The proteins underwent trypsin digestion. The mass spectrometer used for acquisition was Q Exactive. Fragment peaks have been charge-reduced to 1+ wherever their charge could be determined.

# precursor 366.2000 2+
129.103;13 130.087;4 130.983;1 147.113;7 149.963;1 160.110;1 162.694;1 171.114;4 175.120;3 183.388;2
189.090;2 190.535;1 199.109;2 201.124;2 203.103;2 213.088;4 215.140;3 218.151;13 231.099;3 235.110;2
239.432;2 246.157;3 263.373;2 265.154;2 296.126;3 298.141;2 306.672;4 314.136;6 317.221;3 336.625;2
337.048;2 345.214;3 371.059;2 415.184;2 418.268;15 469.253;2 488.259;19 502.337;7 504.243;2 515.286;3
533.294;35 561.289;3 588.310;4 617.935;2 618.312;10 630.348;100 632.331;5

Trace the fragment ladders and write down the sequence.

Precursor m/z 366.2000 at 2+ works out to 730.385 Da neutral mass.

Series: y; read from: C-terminus; start: water plus a proton (19.018):
y1 147.113: +128.095 = K
y2 218.151: +71.038 = A
y3 317.221: +99.070 = V
y4 418.268: +101.047 = T
y5 533.294: +115.026 = D
y6 630.348: +97.054 = P
Difference between MH+ and the last y ion: 101.04 = T

Series: b; read from: N-terminus; start: a proton (1.007):
b2 199.109: +198.102 = maybe P + T; order not shown
b3 314.136: +115.027 = D
b4 415.184: +101.048 = T
From the end of the b ladder to the whole peptide (MH+, less water): 298.20 = a gap (residues unknown)

Peptide match TPDTVAK; calc. mass 730.386 Da.

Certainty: 99%
Peak annotations: 129.103 is y1-H2O | 130.087 is y1-NH3 | 147.113 is y1 | 171.114 is a2 | 199.109 is b2 | 201.124 is y2-NH3 | 213.088 is int(PD) | 218.151 is y2 | 296.126 is b3-H2O | 306.672 is y6-H2O++ | 314.136 is b3 | 317.221 is y3 | 415.184 is b4 | 418.268 is y4 | 515.286 is y5-H2O | 533.294 is y5 | 630.348 is y6